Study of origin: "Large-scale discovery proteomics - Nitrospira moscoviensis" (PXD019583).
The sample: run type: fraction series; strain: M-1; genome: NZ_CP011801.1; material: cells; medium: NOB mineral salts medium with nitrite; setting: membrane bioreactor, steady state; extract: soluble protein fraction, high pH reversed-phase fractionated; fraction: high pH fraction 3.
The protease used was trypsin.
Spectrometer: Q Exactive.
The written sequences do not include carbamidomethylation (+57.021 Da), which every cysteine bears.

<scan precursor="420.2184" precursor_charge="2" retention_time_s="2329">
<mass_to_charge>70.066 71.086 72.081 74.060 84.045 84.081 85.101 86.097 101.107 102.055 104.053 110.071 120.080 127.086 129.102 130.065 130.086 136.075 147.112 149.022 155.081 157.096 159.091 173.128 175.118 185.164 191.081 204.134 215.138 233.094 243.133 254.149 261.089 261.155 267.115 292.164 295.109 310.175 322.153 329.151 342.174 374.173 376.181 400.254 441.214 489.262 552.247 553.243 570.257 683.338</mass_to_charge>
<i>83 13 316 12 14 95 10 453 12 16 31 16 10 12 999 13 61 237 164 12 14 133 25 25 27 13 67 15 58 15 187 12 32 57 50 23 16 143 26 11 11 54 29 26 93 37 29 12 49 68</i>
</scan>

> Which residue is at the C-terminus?
That is lysine (K).

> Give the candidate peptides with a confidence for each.
GVLEMYK - 0.99

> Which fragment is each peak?
72.081  imm(V)
84.045  imm(E-H2O)
84.081  imm(K-NH3)
86.097  imm(L/I)
101.107  imm(K)
102.055  imm(E)
104.053  imm(M)
129.102  a2+
130.086  y1-NH3+
136.075  imm(Y)
147.112  y1+
157.096  b2+
215.138  internal LE-CO
233.094  internal EM-CO
243.133  internal LE
261.089  internal EM
267.115  internal MY-CO
292.164  y2-H2O+
295.109  internal MY
310.175  y2+
342.174  y5++
374.173  internal LEM
441.214  y3+
552.247  y4-H2O+
570.257  y4+
683.338  y5+

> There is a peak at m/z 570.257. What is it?
m/z 570.257 is identified as y4+, representing the last 4 residues (EMYK), charge 1+.

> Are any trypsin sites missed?
Zero missed sites.

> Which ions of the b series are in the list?
b2.